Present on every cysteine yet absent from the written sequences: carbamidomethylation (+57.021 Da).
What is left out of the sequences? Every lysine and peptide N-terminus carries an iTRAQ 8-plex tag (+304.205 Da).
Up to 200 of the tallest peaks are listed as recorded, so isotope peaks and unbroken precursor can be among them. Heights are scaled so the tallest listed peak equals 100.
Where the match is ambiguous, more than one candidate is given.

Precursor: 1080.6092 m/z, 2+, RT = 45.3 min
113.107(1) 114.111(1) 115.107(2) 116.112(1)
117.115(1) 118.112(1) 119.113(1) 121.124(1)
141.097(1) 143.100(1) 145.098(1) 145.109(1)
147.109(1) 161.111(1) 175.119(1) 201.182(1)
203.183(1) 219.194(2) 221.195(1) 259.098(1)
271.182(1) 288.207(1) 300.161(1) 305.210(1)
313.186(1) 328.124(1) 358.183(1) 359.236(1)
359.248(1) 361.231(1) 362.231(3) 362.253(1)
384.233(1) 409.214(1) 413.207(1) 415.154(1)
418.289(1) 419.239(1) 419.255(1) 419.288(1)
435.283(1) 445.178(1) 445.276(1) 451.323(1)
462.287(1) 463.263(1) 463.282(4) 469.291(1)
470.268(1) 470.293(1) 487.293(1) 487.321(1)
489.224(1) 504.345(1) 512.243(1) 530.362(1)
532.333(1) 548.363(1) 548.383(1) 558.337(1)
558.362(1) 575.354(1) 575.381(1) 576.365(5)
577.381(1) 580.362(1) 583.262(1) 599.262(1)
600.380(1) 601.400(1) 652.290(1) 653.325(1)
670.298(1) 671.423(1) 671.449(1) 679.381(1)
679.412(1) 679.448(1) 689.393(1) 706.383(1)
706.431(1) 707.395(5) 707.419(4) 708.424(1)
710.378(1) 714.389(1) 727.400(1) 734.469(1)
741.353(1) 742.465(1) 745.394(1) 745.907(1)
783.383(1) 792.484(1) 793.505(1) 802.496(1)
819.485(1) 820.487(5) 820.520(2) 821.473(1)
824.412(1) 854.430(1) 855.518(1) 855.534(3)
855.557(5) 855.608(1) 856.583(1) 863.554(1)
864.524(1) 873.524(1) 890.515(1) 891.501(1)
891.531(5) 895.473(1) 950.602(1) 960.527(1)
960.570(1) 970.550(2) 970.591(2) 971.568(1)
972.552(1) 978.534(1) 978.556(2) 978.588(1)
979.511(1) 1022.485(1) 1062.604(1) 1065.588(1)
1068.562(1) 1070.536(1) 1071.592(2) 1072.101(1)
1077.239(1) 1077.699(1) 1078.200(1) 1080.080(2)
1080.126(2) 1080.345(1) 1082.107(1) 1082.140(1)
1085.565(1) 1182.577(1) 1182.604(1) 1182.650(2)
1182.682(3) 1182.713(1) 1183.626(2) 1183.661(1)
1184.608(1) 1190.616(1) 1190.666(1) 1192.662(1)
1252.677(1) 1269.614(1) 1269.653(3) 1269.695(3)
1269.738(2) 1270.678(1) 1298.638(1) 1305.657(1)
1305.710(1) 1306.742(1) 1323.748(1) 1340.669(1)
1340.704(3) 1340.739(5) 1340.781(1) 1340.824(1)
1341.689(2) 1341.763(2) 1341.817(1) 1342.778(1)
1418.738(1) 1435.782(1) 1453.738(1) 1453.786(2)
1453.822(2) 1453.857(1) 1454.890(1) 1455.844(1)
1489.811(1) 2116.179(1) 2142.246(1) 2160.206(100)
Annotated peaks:
ion	m/z
y(1) +R	175.12
y(2) +L	288.21
y(3) +A	359.24
y(4) +Q	487.29
y(5) +I	600.38
y(6) +A	671.42
y(7) +A	742.47
y(8) +L	855.53
y(9) +D	970.55
y(11) +PD	1182.65
y(12) +S	1269.70
y(13) +A	1340.70
y(14) +I	1453.79
y(14)++	727.40
b(1) +G	362.23
b(2) +T	463.28
b(3) +L	576.37
b(4) +M	707.40
b(5) +I	820.49
b(6) +A	891.53
b(7) +S	978.56
b(9) +PD	1190.62
b(10) +D	1305.66
b(11) +L	1418.74
b(12) +A	1489.81
y(4)-NH3	470.27
y(10)-NH3	1068.56
y(14)-H2O	1435.78
b(2)-H2O	445.28
b(3)-H2O	558.36
b(4)-H2O	689.39
b(6)-H2O	873.52
b(7)-H2O	960.53
a(2)	435.28
a(3)	548.36
a(4)	679.41
precursor-H2O++	1071.59
int(AIQ)	313.19
intact tag	305.21
reporter	113.11
reporter	114.11
reporter	115.11
reporter	116.11
reporter	117.12
reporter	118.11
reporter	119.11
precursor-H2O++ 13C	1072.10
Putative peptide: GTLMIASPDDLAAIQALR (confident, 99%)
Modifications: only the fixed ones
Monoisotopic mass: 2159.1927 Da
Mass error: +5.2 ppm
Bond coverage: 16 of 17
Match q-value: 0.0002
Measured neutral mass: 2159.204 Da
Residues whose order the peaks leave open: P8-D9

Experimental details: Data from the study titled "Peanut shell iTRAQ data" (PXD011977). The analysed material came from Arachis hypogaea. Sample details: run type: fraction series; material: shell; extract: high-pH reversed-phase peptide fraction; itraq channels: mixed treatment conditions. The proteins had been digested by trypsin. Analysis was carried out on TripleTOF 5600.